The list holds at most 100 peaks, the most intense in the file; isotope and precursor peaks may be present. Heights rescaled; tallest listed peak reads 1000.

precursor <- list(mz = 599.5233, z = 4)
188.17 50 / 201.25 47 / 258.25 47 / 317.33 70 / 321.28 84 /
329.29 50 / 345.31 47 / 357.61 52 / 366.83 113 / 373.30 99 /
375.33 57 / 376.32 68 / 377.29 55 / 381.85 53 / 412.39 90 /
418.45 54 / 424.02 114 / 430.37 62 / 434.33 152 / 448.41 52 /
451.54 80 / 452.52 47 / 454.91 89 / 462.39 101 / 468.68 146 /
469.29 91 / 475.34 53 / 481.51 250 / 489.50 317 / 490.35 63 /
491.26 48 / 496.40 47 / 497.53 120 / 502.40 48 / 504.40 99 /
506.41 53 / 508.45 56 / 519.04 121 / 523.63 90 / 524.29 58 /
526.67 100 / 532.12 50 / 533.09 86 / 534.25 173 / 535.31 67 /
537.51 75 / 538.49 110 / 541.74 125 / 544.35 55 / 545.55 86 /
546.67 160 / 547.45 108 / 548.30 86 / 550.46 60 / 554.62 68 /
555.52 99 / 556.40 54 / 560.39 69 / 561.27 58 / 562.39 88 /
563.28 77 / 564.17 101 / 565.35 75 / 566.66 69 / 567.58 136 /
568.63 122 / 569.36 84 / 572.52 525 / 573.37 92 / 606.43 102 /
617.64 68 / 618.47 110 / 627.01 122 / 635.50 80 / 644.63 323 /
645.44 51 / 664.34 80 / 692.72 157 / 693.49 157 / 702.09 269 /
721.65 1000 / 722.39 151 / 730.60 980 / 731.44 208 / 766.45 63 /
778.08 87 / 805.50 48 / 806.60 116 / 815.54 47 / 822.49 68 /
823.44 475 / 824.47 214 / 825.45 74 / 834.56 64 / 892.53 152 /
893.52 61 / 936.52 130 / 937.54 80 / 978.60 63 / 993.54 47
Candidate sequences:
- (itraq8)-EGDC(cam)GLGDSGPPGTSGRDNSR	99%
Modified residues: an iTRAQ 8-plex tag on the N-terminus and carbamidomethylation on C4; Precursor mass error: -5.5 ppm; Explained intensity: 40%; Cleavages seen: 10 of 20; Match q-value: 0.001; Protein match: Carboxypeptidase D (Cpd, Q9JHW1); Protein positions: 192-212; Measured neutral mass: 2394.064 Da
Fragment matches: 376.32 [y3] | 892.53 [y8] | 572.52 [y11^2+] | 644.63 [y13^2+] | 702.09 [y14^2+] | 730.60 [y15^2+] | 815.54 [y17^2+] | 434.33 [b1] | 606.43 [b3] | 766.45 [b4] | 823.44 [b5] | 936.52 [b6] | 993.54 [b7] | 627.01 [b10^2+] | 721.65 [y15-18^2+] | 824.47 [b5 13C] | 893.52 [y8 13C] | 937.54 [b6 13C]

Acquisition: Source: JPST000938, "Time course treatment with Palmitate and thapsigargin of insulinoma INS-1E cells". The sample comes from Rattus rattus. The sample: material: INS-1E insulinoma cells; strain: INS-1E. The digest was prepared with trypsin. How were the spectra acquired? On LTQ Orbitrap Velos, using CID. Expect fragment mass errors of up to 0.5 m/z.